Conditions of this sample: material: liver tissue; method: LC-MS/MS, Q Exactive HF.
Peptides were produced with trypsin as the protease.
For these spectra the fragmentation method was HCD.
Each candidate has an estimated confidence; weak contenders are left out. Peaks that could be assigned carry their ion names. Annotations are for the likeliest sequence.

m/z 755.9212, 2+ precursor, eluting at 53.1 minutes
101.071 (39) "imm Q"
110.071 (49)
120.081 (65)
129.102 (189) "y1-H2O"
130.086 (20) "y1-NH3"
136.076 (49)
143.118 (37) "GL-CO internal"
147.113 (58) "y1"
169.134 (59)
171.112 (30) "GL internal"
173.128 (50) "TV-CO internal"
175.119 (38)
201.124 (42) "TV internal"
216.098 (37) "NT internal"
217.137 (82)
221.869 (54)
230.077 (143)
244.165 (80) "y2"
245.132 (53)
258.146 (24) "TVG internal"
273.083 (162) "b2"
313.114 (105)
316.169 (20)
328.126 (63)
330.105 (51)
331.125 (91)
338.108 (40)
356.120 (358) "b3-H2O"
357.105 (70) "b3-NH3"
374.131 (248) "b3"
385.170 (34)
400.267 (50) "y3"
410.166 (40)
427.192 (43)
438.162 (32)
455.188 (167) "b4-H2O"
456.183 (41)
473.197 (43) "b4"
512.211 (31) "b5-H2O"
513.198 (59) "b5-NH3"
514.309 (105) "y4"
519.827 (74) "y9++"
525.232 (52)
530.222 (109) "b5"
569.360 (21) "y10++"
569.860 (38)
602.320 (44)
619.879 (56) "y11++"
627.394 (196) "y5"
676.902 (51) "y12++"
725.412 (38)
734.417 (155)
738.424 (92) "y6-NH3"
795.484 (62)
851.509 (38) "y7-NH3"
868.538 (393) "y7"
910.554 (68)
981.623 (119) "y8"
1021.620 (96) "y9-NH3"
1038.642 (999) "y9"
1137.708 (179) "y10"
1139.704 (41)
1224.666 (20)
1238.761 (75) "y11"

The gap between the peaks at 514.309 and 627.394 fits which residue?
Observed 113.085, residue mass 113.084, matched to leucine or isoleucine (L/I).

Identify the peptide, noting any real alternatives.
[Carbamyl]-N[Deamidated]NTVGLIQLNRPK (strong) / [Carbamyl]-NN[Deamidated]TVGLIQLNRPK (very weak)
Same sequence; the site is what is uncertain.

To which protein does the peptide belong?
Enoyl-CoA hydratase, mitochondrial (ECHS1, P30084), residues 44 to 56.

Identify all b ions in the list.
b2, b3, b4 and b5.

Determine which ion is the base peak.
m/z: 1038.642 | Ion: y9 | Description: the last 9 residues (GLIQLNRPK), charge 1+

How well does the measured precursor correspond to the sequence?
theoretical_mz=755.9204; error=+1.0 ppm.